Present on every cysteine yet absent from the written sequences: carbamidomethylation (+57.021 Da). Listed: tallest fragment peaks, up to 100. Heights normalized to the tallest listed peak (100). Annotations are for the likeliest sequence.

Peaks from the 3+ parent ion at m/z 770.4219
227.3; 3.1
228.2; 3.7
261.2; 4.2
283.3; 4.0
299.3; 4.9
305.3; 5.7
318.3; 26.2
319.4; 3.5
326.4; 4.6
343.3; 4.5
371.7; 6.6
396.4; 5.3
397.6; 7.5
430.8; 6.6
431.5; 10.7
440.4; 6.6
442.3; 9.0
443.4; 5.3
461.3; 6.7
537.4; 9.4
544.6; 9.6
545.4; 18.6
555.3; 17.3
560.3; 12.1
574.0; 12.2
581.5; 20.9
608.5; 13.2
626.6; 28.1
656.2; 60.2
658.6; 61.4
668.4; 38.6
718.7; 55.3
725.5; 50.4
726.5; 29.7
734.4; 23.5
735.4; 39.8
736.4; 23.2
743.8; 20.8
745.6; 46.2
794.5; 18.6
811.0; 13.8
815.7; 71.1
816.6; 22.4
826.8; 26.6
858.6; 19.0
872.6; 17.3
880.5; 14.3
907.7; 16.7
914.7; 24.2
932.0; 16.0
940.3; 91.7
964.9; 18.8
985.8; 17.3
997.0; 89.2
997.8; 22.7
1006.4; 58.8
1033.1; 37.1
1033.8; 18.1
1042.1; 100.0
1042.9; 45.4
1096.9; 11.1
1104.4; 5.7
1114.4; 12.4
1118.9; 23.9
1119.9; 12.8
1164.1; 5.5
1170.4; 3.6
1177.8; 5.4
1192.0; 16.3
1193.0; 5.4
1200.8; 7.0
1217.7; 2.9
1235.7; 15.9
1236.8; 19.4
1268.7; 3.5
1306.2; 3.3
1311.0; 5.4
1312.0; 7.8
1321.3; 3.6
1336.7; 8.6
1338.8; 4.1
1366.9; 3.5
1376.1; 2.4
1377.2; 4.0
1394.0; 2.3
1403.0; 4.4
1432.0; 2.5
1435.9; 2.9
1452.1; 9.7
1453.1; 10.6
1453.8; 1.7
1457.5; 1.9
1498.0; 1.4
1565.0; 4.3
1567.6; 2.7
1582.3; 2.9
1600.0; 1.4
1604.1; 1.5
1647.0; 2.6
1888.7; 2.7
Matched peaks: none
Plausible peptides: no reliable match
Measured neutral mass: 2308.244 Da

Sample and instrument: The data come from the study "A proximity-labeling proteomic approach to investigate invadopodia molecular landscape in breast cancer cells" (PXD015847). Sample from Homo sapiens. Enzyme used for proteolysis: trypsin. Spectrometer: LTQ Orbitrap Velos. MS2 resolution: low (0.5 m/z tolerance).